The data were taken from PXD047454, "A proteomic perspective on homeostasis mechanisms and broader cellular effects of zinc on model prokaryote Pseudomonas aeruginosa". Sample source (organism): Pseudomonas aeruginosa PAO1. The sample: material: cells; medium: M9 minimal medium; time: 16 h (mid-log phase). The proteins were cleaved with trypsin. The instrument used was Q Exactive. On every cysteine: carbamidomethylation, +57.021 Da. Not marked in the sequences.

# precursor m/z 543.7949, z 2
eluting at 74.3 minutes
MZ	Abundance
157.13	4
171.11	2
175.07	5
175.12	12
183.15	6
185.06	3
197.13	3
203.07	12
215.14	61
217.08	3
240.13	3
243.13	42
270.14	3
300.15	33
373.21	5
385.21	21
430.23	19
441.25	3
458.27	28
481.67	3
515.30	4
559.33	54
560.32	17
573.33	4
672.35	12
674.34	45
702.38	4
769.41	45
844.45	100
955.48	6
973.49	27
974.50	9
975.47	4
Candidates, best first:
- IEGIDTPVSR [0.99]
Mods: none | Molecular formula: C46H79N13O17 | Theoretical neutral mass: 1085.5717 Da | Species: Pseudomonas aeruginosa | Neutral mass: 1085.575 Da | Order taken from the database: D5-T6, P7-S9
What each peak is: y1 175.12, y4 458.27, y6 674.34, y8 844.45, y9 973.49, b2 243.13, b3 300.15, y9-H2O 955.48, a2 215.14, internal GI 171.11, internal PV 197.13, internal DT 217.08, internal TPVS 385.21
Likely co-fragmented peptide: DSLPLEGPEK (2+, m/z 542.78): b2 203.07, y3 373.21, y4 430.23, y6 672.35, y7 769.41